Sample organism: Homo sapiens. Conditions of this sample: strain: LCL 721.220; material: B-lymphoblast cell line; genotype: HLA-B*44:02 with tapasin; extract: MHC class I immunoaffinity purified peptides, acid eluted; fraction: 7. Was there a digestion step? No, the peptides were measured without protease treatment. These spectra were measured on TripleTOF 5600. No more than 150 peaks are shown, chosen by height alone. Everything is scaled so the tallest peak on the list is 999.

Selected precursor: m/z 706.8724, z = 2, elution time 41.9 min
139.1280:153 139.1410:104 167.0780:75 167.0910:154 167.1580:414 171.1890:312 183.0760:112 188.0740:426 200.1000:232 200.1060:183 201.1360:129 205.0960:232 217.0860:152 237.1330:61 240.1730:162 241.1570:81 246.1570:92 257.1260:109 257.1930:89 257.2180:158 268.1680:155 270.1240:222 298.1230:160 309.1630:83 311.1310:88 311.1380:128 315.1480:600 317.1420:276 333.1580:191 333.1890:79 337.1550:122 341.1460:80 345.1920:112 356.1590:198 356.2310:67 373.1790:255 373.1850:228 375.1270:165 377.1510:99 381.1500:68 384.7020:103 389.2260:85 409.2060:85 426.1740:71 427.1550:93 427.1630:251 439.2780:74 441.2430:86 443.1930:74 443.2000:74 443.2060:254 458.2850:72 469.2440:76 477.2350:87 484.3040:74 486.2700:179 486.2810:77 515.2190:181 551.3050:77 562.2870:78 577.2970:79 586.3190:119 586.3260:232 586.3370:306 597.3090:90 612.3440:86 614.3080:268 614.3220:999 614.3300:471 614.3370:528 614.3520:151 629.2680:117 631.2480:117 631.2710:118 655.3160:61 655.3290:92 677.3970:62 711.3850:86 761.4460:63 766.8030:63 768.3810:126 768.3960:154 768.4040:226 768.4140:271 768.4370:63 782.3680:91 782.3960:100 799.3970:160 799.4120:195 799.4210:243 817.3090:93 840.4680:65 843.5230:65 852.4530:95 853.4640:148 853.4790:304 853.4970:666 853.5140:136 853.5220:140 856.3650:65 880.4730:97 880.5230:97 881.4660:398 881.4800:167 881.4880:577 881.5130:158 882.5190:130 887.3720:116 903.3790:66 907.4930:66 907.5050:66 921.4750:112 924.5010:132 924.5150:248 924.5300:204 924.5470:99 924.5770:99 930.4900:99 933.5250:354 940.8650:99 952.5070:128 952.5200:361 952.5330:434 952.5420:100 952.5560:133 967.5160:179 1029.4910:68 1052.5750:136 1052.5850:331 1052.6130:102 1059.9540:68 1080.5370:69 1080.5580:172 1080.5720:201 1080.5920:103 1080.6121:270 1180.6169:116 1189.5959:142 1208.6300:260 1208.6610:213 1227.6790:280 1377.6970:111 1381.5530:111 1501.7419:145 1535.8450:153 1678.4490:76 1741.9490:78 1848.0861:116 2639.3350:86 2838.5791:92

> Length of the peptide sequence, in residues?
It contains 12 residues.

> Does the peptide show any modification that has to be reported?
No, there is none to report.

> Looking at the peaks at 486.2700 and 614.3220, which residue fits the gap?
The gap is 128.0520, which matches glutamine (Q), residue mass 128.0586.

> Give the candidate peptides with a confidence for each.
SERLQPGIAQQW
Reliability: high

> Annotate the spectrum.
614.3220 -> b(5), 952.5200 -> b(9), 1052.5850 -> a(10), 1208.6300 -> b(11), 586.3260 -> a(5), 205.0960 -> y(1), 373.1850 -> b(3), 1080.5720 -> b(10), 356.1590 -> b(3)-17, 799.4120 -> y(7), 333.1580 -> y(2), 515.2190 -> y(4)-17, 486.2700 -> b(4), 881.4800 -> b(8), 768.3960 -> b(7), 217.0860 -> b(2), 345.1920 -> a(3), 384.7020 -> b(7)^2+, 782.3680 -> y(7)-17, 711.3850 -> b(6), 441.2430 -> b(8)^2+, 469.2440 -> b(4)-17, 443.2000 -> y(3)-18

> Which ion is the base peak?
Identity of m/z 614.3220: b(5) - the first 5 residues (SERLQ), charge 1+.

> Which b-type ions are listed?
b2, b3, b4, b5, b6, b7, b8, b9, b10 and b11.